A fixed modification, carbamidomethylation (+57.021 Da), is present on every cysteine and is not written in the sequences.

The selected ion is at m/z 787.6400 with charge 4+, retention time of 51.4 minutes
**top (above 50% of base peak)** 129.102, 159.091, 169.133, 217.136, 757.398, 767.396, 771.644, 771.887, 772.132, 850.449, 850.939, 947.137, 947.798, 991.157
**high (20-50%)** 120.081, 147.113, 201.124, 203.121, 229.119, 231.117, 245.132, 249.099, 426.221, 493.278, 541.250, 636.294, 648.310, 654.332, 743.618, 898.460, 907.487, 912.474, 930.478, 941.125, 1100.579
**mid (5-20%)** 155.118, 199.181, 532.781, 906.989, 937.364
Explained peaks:
* 147.113 = y1+ +K
* 493.278 = y8++
* 1100.579 = y9+ +D
* 757.398 = y13++
* 850.449 = y14++ +W
* 906.989 = y15++ +L
* 245.132 = b2+ +LM
* 129.102 = y1-H2O+
* 217.136 = a2+
* 771.644 = precursor-CH4SO++++
* 120.081 = imm(F)
* 159.091 = imm(W)
Candidate sequences:
* LMEEM(ox)EEADKLLWSVQVDHQLFALEK	90%
Monoisotopic mass: 3146.5304 Da | Precursor error: +0.1 ppm | Matched intensity: 33% | Protein match: KICSTOR complex protein ITFG2 (ITFG2, Q969R8) | Residues: 287-312 | Species: Homo sapiens | Residues the ladder does not order: L1-M2, E3-L11, S14-V17, H19-E25

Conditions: Origin (species): Homo sapiens. Proteins were proteolysed with trypsin. Dissociation method: HCD.